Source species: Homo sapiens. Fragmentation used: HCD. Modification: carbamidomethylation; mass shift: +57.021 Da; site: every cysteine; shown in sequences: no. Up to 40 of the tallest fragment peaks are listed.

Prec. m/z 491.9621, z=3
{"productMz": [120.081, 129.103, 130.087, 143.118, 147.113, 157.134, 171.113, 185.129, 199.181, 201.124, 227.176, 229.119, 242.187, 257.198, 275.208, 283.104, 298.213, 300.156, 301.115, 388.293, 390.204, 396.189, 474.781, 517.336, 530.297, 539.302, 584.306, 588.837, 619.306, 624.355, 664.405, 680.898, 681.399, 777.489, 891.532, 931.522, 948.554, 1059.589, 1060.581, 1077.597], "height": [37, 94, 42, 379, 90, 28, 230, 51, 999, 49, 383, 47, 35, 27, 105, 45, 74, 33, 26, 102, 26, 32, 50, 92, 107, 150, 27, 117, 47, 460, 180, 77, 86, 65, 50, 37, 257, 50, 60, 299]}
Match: LLAVEGNLFEIKK - 99%
Error: +2.8 ppm; Matched intensity: 97%; Cleavages seen: 12 of 12; Protein match: Leucine-rich repeat-containing protein 57 (LRRC57, Q8N9N7); Protein's organism: Homo sapiens
Identified fragments: 147.113 y1; 275.208 y2; 388.293 y3; 517.336 y4; 664.405 y5; 777.489 y6; 891.532 y7; 948.554 y8; 474.781 y8 2+; 1077.597 y9; 539.302 y9 2+; 588.837 y10 2+; 624.355 y11 2+; 680.898 y12 2+; 227.176 b2; 298.213 b3; 129.103 y1-H2O; 130.087 y1-NH3; 257.198 y2-H2O; 931.522 y8-NH3; 1059.589 y9-H2O; 530.297 y9-H2O 2+; 199.181 a2; 143.118 internal AV-CO; 157.134 internal LA-CO; 171.113 internal AV; 185.129 internal LA; 201.124 internal VE-CO; 229.119 internal VE; 242.187 internal IK; 283.104 internal EGN-H2O; 300.156 internal AVE; 301.115 internal EGN; 390.204 internal LFE; 120.081 F immonium; 681.399 y12 2+ isotope